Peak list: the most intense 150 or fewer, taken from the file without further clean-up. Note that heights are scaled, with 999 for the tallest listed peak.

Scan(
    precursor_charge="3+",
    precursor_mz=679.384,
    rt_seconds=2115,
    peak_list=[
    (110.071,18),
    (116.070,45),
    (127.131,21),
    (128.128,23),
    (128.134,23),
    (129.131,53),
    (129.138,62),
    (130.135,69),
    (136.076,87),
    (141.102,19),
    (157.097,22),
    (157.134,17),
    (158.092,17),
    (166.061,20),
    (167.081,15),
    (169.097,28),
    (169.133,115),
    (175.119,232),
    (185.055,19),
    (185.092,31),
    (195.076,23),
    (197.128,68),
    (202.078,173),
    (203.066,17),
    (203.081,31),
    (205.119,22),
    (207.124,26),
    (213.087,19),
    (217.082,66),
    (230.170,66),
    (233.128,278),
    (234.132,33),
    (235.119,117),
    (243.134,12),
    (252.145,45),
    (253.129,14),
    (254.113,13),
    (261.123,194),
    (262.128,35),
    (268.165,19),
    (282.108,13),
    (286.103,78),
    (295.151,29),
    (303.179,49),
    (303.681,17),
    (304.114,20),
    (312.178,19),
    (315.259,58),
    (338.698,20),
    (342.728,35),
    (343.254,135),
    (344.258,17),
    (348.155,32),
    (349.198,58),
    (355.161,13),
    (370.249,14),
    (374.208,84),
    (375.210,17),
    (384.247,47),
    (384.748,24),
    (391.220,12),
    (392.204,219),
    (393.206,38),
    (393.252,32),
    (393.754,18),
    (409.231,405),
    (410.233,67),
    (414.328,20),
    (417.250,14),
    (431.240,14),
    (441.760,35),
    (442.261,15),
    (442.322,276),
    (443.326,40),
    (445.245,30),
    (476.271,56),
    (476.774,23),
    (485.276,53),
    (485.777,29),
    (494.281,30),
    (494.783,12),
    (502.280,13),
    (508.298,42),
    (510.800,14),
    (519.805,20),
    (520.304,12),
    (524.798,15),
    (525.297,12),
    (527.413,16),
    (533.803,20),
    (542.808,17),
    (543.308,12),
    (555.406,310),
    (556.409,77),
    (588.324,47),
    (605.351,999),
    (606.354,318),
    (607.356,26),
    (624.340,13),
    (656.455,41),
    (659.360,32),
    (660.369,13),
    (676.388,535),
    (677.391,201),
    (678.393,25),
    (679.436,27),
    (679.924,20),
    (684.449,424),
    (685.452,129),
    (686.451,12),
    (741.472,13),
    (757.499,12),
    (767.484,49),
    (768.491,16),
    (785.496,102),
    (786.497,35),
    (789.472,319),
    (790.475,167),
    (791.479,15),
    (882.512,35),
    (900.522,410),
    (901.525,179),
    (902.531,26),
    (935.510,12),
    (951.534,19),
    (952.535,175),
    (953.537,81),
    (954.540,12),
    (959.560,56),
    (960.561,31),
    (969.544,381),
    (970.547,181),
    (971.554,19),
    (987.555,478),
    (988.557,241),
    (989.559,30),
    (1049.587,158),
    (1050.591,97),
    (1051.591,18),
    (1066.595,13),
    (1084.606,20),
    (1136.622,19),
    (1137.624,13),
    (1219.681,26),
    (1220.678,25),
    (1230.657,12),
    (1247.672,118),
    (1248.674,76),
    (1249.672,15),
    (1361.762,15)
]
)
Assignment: (tmt)-IVLETDSPYLAPVPHR
Chance of being right: 99%
PTMs: a TMT 6/10/11-plex tag on the N-terminus | Chemical formula: C91[13C]4H151N22[15N]O26 | Monoisotopic mass: 2035.1305 Da | Bonds covered: 15 of 15 | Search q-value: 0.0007
Annotation: 110.07 immonium H, 127.13 reporter, 128.13 reporter, 128.13 reporter, 129.13 reporter, 129.14 reporter, 130.14 reporter, 136.08 immonium Y, 141.10 AP-28 internal, 157.10 SP-28 internal, 158.09 y1-17, 167.08 SP-18 internal, 169.10 AP internal, 169.13 PV-28 internal, 175.12 y1, 185.06 DS-18 internal, 185.09 SP internal, 197.13 PV internal, 203.07 DS internal, 205.12 y3^2, 207.12 PH-28 internal, 217.08 TD internal, 230.17 cleaved tag, 233.13 PY-28 internal, 234.13 PY-28 internal M+1, 235.12 PH internal, 243.13 LE internal, 261.12 PY internal, 262.13 PY internal M+1, 268.17 APV internal, 286.10 TDS-18 internal, 295.15 y2-17, 303.18 y5^2, 303.68 y5^2 M+1, 304.11 TDS internal, 312.18 y2, 315.26 a1, 338.70 y6^2, 343.25 b1, 344.26 b1 M+1, 348.16 SPY internal, 374.21 PYL internal, 375.21 PYL internal M+1, 391.22 y3-18, 392.20 y3-17, 393.21 y3-17 M+1, 409.23 y3, 410.23 y3 M+1, 414.33 a2, 431.24 PVPH internal, 442.32 b2, 443.33 b2 M+1, 445.25 PYLA internal, 508.30 y4, 527.41 a3, 555.41 b3, 556.41 b3 M+1, 588.32 y5-17, 605.35 y5, 606.35 y5 M+1, 607.36 y5 M+2, 656.46 a4, 659.36 y6-17, 660.37 y6-17 M+1, 676.39 y6, 677.39 y6 M+1, 678.39 y6 M+2, 684.45 b4, 685.45 b4 M+1, 686.45 b4 M+2, 757.50 a5, 767.48 b5-18, 768.49 b5-18 M+1, 785.50 b5, 786.50 b5 M+1, 789.47 y7, 790.48 y7 M+1, 791.48 y7 M+2, 882.51 b6-18, 900.52 b6, 901.53 b6 M+1, 902.53 b6 M+2, 935.51 y8-17, 952.54 y8, 953.54 y8 M+1, 954.54 y8 M+2, 959.56 a7, 960.56 a7 M+1, 969.54 b7-18, 970.55 b7-18 M+1, 971.55 b7-18 M+2, 987.56 b7, 988.56 b7 M+1, 989.56 b7 M+2, 1049.59 y9, 1050.59 y9 M+1, 1051.59 y9 M+2, 1066.60 b8-18, 1084.61 b8, 1136.62 y10, 1137.62 y10 M+1, 1219.68 a9, 1220.68 a9 M+1, 1247.67 b9, 1248.67 b9 M+1, 1249.67 b9 M+2

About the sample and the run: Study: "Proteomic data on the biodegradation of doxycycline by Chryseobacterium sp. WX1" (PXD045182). Taxonomy: Chryseobacterium sp. P567. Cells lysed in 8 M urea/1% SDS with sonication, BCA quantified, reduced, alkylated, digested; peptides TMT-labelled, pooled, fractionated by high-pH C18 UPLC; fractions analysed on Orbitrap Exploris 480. The sample: strain: WX1; material: cells; time: 24 h; medium: doxycycline degradation medium. The proteins were cleaved with trypsin. Which instrument and fragmentation? Orbitrap Exploris 480 and HCD.